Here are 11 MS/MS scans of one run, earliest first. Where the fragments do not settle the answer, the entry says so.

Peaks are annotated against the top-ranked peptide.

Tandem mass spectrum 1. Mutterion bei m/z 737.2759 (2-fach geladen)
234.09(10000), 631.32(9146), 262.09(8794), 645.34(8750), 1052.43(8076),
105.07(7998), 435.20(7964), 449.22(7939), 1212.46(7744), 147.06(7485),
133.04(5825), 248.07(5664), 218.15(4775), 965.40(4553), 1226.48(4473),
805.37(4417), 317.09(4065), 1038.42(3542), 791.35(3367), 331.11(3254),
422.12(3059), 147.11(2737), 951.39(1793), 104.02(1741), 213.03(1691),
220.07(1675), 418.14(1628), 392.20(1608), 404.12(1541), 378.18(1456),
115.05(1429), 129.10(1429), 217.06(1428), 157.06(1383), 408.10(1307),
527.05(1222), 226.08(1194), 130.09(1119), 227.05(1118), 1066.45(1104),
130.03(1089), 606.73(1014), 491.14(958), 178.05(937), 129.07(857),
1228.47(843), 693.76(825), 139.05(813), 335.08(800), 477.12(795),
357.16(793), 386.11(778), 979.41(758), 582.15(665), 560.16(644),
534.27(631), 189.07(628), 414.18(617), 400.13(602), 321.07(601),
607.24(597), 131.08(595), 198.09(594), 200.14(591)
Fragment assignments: 147.11 -> y1 +K, 218.15 -> y2 +A, 378.18 -> y3 +C[+57.0215], 435.20 -> y4 +G, 645.34 -> y6 +PL, 805.37 -> y7 +C[+57.0215], 965.40 -> y8 +C[+57.0215], 1052.43 -> y9 +S, 1212.46 -> y10 +C[+57.0215], 606.73 -> y10++, 693.76 -> y11++ +C[+71.0371], 262.09 -> b2 +SC[+71.0371], 422.12 -> b3 +C[+57.0215], 129.10 -> y1-H2O, 130.09 -> y1-NH3, 200.14 -> y2-H2O, 491.14 -> b4-H2O, 234.09 -> a2, 220.07 -> C[+57.0215]S-CO internal, 248.07 -> C[+57.0215]S internal, 321.07 -> C[+57.0215]C[+57.0215] internal, 335.08 -> C[+71.0371]C[+57.0215] internal, 408.10 -> C[+57.0215]SC[+57.0215] internal, 582.15 -> C[+71.0371]C[+57.0215]SC[+57.0215] internal, 133.04 -> immonium C(cam)
Putative IDs: {"SC[+71.0371]C[+57.0215]SC[+57.0215]C[+57.0215]PLGC[+57.0215]AK": "fairly confident"}
Share of listed intensity explained: 53% | Order not fixed by the main ion series: P7-L8

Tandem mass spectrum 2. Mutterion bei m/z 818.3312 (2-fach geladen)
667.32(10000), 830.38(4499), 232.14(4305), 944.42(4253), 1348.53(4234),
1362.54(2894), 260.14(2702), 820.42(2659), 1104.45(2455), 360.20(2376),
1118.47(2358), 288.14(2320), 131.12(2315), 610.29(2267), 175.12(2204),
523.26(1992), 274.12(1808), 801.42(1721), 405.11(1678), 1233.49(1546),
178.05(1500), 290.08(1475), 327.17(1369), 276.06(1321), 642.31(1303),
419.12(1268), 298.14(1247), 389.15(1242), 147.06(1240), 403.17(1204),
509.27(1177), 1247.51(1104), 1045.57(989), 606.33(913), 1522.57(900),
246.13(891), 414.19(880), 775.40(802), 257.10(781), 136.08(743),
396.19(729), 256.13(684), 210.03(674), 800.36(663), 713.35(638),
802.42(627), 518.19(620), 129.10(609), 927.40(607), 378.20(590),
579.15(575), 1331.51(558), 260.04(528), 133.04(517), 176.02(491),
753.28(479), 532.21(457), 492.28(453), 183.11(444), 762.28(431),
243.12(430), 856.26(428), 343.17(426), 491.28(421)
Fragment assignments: 175.12 -> y1 +R, 232.14 -> y2 +G, 360.20 -> y3 +Q, 523.26 -> y4 +Y, 610.29 -> y5 +S, 667.32 -> y6 +G, 830.38 -> y7 +Y, 944.42 -> y8 +N, 1104.45 -> y9 +C[+57.0215], 1233.49 -> y10 +E, 1348.53 -> y11 +D, 1522.57 -> y12 +C[+71.0371], 288.14 -> b2 +IC[+71.0371], 403.17 -> b3 +D, 532.21 -> b4 +E, 343.17 -> y3-NH3, 927.40 -> y8-NH3, 753.28 -> y12-NH3++, 260.14 -> a2, 290.08 -> C[+71.0371]D internal, 405.11 -> DEC[+57.0215] internal, 419.12 -> C[+71.0371]DE internal, 579.15 -> C[+71.0371]DEC[+57.0215] internal, 133.04 -> immonium C(cam), 136.08 -> immonium Y
Putative IDs: {"IC[+71.0371]DEC[+57.0215]NYGSYQGR": "fairly confident"}
Share of listed intensity explained: 58% | Species: Homo sapiens | Order not fixed by the main ion series: none

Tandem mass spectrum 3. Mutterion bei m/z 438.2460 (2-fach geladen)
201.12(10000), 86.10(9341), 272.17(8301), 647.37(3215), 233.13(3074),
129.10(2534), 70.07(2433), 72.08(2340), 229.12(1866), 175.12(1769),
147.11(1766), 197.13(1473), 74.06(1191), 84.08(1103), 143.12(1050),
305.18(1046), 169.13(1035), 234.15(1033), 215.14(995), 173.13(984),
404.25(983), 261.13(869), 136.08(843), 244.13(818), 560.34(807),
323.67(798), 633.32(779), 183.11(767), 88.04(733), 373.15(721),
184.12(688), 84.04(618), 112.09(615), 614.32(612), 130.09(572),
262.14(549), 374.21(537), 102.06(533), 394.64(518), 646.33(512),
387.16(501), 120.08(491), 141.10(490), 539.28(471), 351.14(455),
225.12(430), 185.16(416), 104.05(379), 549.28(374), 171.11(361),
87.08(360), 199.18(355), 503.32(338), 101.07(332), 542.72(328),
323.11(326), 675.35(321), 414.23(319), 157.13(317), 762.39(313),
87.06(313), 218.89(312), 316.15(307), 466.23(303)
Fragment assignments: 147.11 -> y1 +K, 262.14 -> y2 +D, 647.37 -> y5 +KEK, 229.12 -> b2 +LD, 129.10 -> y1-H2O, 130.09 -> y1-NH3, 244.13 -> y2-H2O, 201.12 -> a2, 84.04 -> immonium E-H2O, 84.08 -> immonium K-NH3, 86.10 -> immonium L/I, 88.04 -> immonium D, 102.06 -> immonium E
Putative IDs: {"LDKEKDK": "doubtful", "SIDLK[+57.0215]DK": "doubtful", "SLDLK[+57.0215]DK": "doubtful"}

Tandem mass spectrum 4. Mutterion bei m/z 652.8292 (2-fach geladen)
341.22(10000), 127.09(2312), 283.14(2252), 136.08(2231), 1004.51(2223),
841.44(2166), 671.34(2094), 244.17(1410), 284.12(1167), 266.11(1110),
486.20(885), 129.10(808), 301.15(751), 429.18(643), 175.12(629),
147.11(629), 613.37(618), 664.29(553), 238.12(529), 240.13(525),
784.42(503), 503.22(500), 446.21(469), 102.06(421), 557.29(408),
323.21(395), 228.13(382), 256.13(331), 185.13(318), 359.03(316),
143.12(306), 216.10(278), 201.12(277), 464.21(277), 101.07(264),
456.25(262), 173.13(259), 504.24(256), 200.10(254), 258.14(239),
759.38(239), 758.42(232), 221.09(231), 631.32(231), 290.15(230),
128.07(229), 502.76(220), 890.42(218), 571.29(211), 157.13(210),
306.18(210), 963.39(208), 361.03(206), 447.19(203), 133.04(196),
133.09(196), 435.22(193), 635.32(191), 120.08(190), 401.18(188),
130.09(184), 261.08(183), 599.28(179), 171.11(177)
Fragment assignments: 147.11 -> y1 +K, 244.17 -> y2 +P, 341.22 -> y3 +P, 456.25 -> y4 +D, 557.29 -> y5 +T, 671.34 -> y6 +N, 784.42 -> y7 +I, 841.44 -> y8 +G, 1004.51 -> y9 +Y, 502.76 -> y9++, 301.15 -> b2 +EK[+43.0058], 464.21 -> b3 +Y, 129.10 -> y1-H2O, 130.09 -> y1-NH3, 323.21 -> y3-H2O, 283.14 -> b2-H2O, 284.12 -> b2-NH3, 446.21 -> b3-H2O, 447.19 -> b3-NH3, 503.22 -> b4-H2O, 102.06 -> a1, 143.12 -> GI-CO internal, 171.11 -> GI internal, 216.10 -> NT internal, 221.09 -> YG internal, 228.13 -> IN internal, 136.08 -> immonium Y
Putative IDs: {"EK[+43.0058]YGINTDPPK": "fairly confident"}
Share of listed intensity explained: 68% | Species: Homo sapiens | Order not fixed by the main ion series: E1-K2

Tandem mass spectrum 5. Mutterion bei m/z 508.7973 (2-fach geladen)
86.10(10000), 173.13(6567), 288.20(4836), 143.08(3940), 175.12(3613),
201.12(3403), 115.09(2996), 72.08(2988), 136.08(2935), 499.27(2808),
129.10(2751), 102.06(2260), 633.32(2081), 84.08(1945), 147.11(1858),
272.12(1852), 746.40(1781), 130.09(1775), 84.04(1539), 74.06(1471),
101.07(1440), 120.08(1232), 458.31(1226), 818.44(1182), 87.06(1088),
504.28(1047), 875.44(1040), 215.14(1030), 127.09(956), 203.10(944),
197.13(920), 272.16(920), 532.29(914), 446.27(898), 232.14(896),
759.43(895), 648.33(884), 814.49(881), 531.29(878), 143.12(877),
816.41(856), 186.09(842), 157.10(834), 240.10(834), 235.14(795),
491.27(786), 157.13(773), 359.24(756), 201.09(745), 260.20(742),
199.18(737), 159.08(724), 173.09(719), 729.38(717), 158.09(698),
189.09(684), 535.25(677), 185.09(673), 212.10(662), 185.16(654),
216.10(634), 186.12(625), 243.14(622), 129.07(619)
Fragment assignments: 175.12 -> y1 +R, 288.20 -> y2 +L, 359.24 -> y3 +A, 458.31 -> y4 +V, 814.49 -> y7 +NAK[+43.0058], 203.10 -> b2 +TT, 158.09 -> y1-NH3, 185.09 -> b2-H2O, 74.06 -> a1, 72.08 -> immonium V, 86.10 -> immonium L/I, 87.06 -> immonium N
Putative IDs: {"TTNAK[+43.0058]VALR": "fairly confident"}
Share of listed intensity explained: 29% | Species: Homo sapiens | Order not fixed by the main ion series: N3-K5

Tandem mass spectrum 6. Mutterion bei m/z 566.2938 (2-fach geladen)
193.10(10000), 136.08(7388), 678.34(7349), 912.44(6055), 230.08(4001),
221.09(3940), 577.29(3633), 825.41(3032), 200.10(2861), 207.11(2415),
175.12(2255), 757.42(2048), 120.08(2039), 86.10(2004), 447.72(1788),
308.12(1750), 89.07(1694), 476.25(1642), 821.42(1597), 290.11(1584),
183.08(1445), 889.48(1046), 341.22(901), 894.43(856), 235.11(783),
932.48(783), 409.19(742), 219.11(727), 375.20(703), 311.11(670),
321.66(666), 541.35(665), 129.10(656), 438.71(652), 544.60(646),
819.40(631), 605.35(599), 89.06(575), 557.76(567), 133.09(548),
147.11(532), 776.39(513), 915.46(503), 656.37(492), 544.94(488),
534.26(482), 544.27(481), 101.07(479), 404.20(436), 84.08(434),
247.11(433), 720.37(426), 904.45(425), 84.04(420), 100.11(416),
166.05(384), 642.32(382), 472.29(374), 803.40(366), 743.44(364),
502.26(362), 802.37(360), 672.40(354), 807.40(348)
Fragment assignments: 147.11 -> y1 +K, 819.40 -> y6, 932.48 -> y7 +L, 200.10 -> b2 +AQ, 129.10 -> y1-H2O, 802.37 -> y6-NH3, 915.46 -> y7-NH3, 183.08 -> b2-NH3, 84.04 -> immonium E-H2O, 84.08 -> immonium K-NH3, 86.10 -> immonium L/I, 101.07 -> immonium Q
Putative IDs: {"AQLDEWK[+43.0058]AK": "doubtful"}

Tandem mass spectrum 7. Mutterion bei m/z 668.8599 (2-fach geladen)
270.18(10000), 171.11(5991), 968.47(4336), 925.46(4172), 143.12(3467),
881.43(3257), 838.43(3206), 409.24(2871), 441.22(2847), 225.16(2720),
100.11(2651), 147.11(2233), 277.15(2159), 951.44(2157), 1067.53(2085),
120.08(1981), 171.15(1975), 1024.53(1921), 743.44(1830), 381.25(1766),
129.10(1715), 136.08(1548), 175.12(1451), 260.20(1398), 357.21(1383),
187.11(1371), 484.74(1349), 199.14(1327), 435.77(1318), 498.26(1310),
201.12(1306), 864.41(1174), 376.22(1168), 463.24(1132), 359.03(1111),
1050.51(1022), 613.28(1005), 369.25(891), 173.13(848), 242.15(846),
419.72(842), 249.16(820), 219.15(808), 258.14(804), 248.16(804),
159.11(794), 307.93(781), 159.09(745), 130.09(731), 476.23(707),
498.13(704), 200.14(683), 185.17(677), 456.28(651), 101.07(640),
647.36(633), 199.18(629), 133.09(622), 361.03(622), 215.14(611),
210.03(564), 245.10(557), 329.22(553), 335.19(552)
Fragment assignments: 147.11 -> y1 +K, 248.16 -> y2 +T, 335.19 -> y3 +S, 498.26 -> y4 +Y, 613.28 -> y5 +D, 881.43 -> y7 +PK[+43.0058], 441.22 -> y7++, 968.47 -> y8 +S, 484.74 -> y8++, 1067.53 -> y9 +V, 171.11 -> b2 +GL, 270.18 -> b3 +V, 369.25 -> b4 +V, 456.28 -> b5 +S, 129.10 -> y1-H2O, 130.09 -> y1-NH3, 864.41 -> y7-NH3, 951.44 -> y8-NH3, 476.23 -> y8-NH3++, 1050.51 -> y9-NH3, 143.12 -> a2, 159.11 -> VS-CO internal, 171.15 -> VV-CO internal, 187.11 -> VS internal, 199.14 -> VV internal, 136.08 -> immonium Y
Putative IDs: {"GLVVSPK[+43.0058]DYSTK": "fairly confident"}
Share of listed intensity explained: 53% | Species: Homo sapiens | Order not fixed by the main ion series: G1-L2, P6-K7

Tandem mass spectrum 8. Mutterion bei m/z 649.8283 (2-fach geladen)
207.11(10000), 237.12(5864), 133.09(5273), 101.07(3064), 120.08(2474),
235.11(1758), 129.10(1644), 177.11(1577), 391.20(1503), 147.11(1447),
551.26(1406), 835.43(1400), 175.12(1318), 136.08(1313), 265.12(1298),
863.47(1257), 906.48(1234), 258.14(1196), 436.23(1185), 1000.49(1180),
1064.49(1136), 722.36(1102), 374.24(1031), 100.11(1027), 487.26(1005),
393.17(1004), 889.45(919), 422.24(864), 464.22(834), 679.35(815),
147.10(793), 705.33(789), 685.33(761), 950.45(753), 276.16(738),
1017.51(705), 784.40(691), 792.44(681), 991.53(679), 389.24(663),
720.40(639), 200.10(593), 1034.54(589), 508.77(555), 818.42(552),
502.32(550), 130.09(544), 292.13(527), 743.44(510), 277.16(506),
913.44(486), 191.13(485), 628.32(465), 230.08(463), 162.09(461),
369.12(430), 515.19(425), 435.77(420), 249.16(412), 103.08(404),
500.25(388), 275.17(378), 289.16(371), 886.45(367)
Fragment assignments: 175.12 -> y1 +R, 289.16 -> y2 +N, 436.23 -> y3 +F, 551.26 -> y4 +D, 722.36 -> y5 +K[+43.0058], 906.48 -> y7 +AI, 1034.54 -> y8 +Q, 265.12 -> b2 +TY, 393.17 -> b3 +Q, 464.22 -> b4 +A, 705.33 -> y5-NH3, 818.42 -> y6-NH3, 889.45 -> y7-NH3, 1017.51 -> y8-NH3, 508.77 -> y8-H2O++, 237.12 -> a2, 101.07 -> immonium Q, 120.08 -> immonium F, 136.08 -> immonium Y
Putative IDs: {"TYQAIK[+43.0058]DFNR": "fairly confident"}
Share of listed intensity explained: 35% | Species: Homo sapiens | Order not fixed by the main ion series: T1-Y2

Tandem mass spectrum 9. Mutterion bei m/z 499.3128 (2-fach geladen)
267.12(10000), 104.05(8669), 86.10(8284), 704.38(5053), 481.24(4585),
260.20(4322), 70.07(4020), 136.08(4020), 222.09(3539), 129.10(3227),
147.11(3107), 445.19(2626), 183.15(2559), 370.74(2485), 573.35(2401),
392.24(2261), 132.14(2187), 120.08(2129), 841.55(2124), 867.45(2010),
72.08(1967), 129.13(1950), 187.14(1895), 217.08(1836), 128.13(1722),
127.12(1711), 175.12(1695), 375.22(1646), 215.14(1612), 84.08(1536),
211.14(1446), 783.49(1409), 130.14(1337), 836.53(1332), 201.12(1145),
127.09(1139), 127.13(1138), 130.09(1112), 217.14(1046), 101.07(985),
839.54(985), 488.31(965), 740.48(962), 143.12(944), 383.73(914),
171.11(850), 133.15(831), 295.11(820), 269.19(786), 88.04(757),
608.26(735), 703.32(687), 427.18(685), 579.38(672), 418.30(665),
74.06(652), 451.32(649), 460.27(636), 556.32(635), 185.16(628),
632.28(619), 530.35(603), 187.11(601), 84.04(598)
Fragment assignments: 175.12 -> y1 +R, 460.27 -> y3 +K[+43.0058]N, 573.35 -> y4 +L, 783.49 -> y6 +PI, 392.24 -> y6++, 215.14 -> b2 +LT, 556.32 -> y4-NH3, 383.73 -> y6-NH3++, 187.14 -> a2, 70.07 -> immonium P, 74.06 -> immonium T, 86.10 -> immonium L/I
Putative IDs: {"LTPILK[+43.0058]NR": "tentative"}

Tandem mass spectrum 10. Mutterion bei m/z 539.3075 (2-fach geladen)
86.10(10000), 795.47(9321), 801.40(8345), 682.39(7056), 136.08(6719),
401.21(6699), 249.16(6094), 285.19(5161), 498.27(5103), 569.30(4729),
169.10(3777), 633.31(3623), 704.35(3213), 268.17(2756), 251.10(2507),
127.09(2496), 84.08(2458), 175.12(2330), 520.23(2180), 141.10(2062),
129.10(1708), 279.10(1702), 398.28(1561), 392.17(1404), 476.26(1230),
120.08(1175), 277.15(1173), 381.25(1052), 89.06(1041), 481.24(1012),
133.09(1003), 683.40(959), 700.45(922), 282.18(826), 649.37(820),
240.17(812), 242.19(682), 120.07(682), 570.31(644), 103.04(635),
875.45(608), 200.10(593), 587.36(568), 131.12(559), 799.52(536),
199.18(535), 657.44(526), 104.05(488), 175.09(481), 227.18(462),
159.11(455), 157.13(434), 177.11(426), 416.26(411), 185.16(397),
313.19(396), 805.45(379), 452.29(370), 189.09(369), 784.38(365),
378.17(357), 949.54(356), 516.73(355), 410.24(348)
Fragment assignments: 175.12 -> y1 +R, 416.26 -> y3 +QI, 587.36 -> y4 +K[+43.0058], 700.45 -> y5 +L, 799.52 -> y6 +V, 279.10 -> b2 +DY, 378.17 -> b3 +V, 251.10 -> a2, 86.10 -> immonium L/I, 136.08 -> immonium Y
Putative IDs: {"DYVLK[+43.0058]QIR": "tentative"}

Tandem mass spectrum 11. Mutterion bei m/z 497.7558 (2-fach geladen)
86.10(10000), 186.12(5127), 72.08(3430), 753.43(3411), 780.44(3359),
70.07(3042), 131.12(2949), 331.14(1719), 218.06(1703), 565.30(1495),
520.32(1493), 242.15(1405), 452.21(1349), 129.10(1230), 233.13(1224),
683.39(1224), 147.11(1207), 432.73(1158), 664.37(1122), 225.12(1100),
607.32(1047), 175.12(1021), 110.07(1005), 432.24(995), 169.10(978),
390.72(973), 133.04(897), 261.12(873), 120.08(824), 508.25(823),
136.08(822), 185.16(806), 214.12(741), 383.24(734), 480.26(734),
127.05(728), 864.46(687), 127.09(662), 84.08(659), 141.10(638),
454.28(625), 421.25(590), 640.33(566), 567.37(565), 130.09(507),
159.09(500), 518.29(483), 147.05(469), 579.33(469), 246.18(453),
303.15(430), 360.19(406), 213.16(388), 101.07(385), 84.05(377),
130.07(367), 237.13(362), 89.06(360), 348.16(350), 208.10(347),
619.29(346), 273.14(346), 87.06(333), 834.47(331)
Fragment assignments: 147.11 -> y1 +K, 452.21 -> y3 +SW[+31.9898], 565.30 -> y4 +L, 664.37 -> y5 +V, 834.47 -> y7 +GL, 218.06 -> b2 +C[+57.0215]G, 331.14 -> b3 +L, 129.10 -> y1-H2O, 130.09 -> y1-NH3, 348.16 -> y2-NH3, 133.04 -> a1, 303.15 -> a3, 72.08 -> immonium V, 84.08 -> immonium K-NH3, 86.10 -> immonium L/I, 159.09 -> immonium W
Putative IDs: {"C[+57.0215]GLVLSW[+31.9898]K": "fairly confident"}
Share of listed intensity explained: 36% | Species: Homo sapiens | Order not fixed by the main ion series: S6-W7

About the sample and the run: Sample species: Homo sapiens. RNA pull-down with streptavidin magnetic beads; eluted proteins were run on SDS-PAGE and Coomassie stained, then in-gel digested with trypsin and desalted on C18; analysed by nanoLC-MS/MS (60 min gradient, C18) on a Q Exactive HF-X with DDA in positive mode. The digestion used trypsin. Fragmentation technique: HCD.